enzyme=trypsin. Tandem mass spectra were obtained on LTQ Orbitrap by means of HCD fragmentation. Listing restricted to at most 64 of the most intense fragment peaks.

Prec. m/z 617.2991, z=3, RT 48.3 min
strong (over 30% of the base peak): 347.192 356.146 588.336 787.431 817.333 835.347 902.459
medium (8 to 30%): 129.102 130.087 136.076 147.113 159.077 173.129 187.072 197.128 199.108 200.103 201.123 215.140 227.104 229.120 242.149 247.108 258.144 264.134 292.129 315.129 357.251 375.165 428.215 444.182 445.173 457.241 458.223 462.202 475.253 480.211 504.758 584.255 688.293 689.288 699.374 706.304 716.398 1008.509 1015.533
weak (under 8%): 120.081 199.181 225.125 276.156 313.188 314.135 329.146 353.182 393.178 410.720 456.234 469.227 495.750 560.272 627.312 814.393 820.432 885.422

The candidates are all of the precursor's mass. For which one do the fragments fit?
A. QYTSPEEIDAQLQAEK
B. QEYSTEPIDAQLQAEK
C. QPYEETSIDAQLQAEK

The answer is QYTSPEEIDAQLQAEK, option A. Matched b and y ion counts: 13 for A, 10 for B and 10 for C.

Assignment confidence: 0.99
Fragment matches:
147.11 → y_1+
276.16 → y_2+
347.19 → y_3+
475.25 → y_4+
588.34 → y_5+
716.40 → y_6+
787.43 → y_7+
902.46 → y_8+
292.13 → b_2+
393.18 → b_3+
480.21 → b_4+
706.30 → b_6+
835.35 → b_7+
129.10 → y_1-H2O+
130.09 → y_1-NH3+
258.14 → y_2-H2O+
457.24 → y_4-H2O+
458.22 → y_4-NH3+
699.37 → y_6-NH3+
375.17 → b_3-H2O+
462.20 → b_4-H2O+
688.29 → b_6-H2O+
817.33 → b_7-H2O+
264.13 → a_2+
159.08 → int(DA-CO)
187.07 → int(DA)
199.11 → int(PE-CO)
200.10 → int(AQ)
201.12 → int(ID-CO)
227.10 → int(PE)
229.12 → int(ID)
242.15 → int(QL)
313.19 → int(AQL)
314.14 → int(SPE)
315.13 → int(DAQ)
329.15 → int(QAE)
356.15 → int(PEE)
428.22 → int(IDAQ)
469.23 → int(PEEI)
584.26 → int(PEEID)
136.08 → immonium Y